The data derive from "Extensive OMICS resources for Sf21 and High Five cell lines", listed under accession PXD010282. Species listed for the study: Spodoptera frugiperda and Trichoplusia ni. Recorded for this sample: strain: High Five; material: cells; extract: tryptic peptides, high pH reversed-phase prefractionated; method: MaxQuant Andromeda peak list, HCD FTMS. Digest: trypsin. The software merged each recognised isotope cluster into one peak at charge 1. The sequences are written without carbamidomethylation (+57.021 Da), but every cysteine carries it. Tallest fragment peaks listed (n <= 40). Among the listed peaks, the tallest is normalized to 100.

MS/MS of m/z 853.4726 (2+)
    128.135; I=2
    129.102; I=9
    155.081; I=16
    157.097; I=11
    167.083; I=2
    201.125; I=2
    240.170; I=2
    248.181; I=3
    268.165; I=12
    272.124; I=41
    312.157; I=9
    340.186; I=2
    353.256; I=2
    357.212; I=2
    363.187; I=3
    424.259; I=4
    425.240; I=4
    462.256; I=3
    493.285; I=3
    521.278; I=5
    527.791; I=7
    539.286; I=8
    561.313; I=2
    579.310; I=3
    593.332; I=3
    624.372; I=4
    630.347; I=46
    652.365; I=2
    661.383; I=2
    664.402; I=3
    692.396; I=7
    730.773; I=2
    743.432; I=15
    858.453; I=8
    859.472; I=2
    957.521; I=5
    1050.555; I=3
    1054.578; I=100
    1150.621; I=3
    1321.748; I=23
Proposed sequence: GVN[Deamidated]LPGIPVDLPAVSEK, tentative; else GVN[Deamidated]LPGLPVDLPAVSEK, tentative
These differ only by I and L, which have the same mass.
Observed mass: 1704.931 Da
Matched peaks (best match):
    128.135; I=2 [?]
    129.102; I=9 [a2]
    155.081; I=16 [int(PG)]
    157.097; I=11 [b2]
    167.083; I=2 [?]
    201.125; I=2 [?]
    240.170; I=2 [?]
    248.181; I=3 [?]
    268.165; I=12 [int(LPG)]
    272.124; I=41 [b3]
    312.157; I=9 [int(PVD)]
    340.186; I=2 [?]
    353.256; I=2 [?]
    357.212; I=2 [?]
    363.187; I=3 [y3]
    424.259; I=4 [?]
    425.240; I=4 [int(VN[Deamidated]LP)]
    462.256; I=3 [y4]
    493.285; I=3 [?]
    521.278; I=5 [b6-H2O]
    527.791; I=7 [y10 2+]
    539.286; I=8 [b6]
    561.313; I=2 [?]
    579.310; I=3 [int(PGIPVD)]
    593.332; I=3 [int(PVDLPA)]
    624.372; I=4 [a7]
    630.347; I=46 [y6]
    652.365; I=2 [b7]
    661.383; I=2 [y13 2+]
    664.402; I=3 [?]
    692.396; I=7 [?]
    730.773; I=2 [?]
    743.432; I=15 [y7]
    858.453; I=8 [y8]
    859.472; I=2 [?]
    957.521; I=5 [y9]
    1050.555; I=3 [?]
    1054.578; I=100 [y10]
    1150.621; I=3 [y11-NH3]
    1321.748; I=23 [y13]